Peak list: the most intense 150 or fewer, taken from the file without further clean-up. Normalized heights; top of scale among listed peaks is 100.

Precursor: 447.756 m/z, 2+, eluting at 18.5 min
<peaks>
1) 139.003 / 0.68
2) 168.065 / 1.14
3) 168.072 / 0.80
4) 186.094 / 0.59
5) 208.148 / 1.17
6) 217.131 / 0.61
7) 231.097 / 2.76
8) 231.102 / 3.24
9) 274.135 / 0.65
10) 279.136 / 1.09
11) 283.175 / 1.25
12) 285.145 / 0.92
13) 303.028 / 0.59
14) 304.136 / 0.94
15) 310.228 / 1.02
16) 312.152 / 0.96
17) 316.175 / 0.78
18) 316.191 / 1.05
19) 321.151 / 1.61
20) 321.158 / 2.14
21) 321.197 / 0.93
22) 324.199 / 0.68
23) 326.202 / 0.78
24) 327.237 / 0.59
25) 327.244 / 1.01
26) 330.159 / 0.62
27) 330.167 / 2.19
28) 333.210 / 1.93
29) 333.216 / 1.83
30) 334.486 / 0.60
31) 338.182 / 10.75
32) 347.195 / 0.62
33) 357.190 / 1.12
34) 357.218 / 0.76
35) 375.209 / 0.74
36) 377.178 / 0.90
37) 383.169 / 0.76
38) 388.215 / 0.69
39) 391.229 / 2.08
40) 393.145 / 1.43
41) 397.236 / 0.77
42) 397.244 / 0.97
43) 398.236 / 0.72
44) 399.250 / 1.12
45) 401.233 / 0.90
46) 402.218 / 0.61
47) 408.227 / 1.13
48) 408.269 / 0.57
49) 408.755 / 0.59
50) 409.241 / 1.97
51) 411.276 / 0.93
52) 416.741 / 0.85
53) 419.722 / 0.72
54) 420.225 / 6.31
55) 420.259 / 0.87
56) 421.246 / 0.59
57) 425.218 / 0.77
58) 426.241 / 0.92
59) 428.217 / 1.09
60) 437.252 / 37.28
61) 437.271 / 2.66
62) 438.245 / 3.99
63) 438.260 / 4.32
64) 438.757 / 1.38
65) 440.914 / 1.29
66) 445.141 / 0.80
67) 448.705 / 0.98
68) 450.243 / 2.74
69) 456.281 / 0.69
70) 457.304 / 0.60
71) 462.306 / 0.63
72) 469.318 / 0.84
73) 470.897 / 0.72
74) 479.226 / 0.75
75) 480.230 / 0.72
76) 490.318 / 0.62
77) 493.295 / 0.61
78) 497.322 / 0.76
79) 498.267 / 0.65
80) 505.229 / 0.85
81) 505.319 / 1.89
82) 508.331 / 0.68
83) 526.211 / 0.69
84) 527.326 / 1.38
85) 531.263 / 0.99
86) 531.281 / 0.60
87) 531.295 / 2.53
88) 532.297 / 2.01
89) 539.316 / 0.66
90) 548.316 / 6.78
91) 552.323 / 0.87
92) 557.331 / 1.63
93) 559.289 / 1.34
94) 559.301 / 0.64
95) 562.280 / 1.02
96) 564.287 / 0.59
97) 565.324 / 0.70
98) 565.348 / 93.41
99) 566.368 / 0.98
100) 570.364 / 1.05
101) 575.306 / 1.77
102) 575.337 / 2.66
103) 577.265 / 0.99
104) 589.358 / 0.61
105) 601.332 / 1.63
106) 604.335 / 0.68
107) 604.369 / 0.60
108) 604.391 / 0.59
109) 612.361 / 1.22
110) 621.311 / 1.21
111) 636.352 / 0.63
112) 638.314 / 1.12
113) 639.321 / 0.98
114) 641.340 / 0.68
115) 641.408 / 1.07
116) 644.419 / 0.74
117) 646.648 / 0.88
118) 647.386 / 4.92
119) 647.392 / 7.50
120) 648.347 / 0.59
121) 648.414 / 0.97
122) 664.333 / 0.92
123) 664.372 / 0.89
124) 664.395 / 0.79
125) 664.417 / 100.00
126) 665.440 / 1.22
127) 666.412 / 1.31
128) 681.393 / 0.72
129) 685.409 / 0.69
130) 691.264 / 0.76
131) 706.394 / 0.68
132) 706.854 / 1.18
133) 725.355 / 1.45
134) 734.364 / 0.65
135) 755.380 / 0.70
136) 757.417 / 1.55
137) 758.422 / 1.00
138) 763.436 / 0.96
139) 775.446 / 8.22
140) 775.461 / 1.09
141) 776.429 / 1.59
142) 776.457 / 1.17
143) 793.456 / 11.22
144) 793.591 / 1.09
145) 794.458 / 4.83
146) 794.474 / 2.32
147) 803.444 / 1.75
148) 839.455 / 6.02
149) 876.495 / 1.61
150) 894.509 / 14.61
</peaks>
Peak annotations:
338.18 → y_2 +YR
437.25 → y_3 +V
565.35 → y_4 +K
283.18 → y_4++
664.42 → y_5 +V
793.46 → y_6 +E
397.24 → y_6++
231.10 → b_2 +TE
330.17 → b_3 +V
557.33 → b_5 +KV
321.16 → y_2-NH3
420.23 → y_3-NH3
548.32 → y_4-NH3
647.39 → y_5-NH3
324.20 → y_5-NH3++
775.45 → y_6-H2O
776.43 → y_6-NH3
539.32 → b_5-H2O
894.51 → parent
456.28 → internal EVKV
438.26 → y_3 iso1
794.46 → y_6 iso1
Best match: TEVKVYR, firm, 98%
Explained intensity: 68% | Bond coverage: 5 of 6

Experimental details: The biological source of the sample is Chryseobacterium nematophagum. Conditions of this sample: material: culture supernatant (secreted proteins); time: overnight culture; extract: TCA precipitation. The peptides come from proteins digested with trypsin. Note that the instrument was timsTOF HT.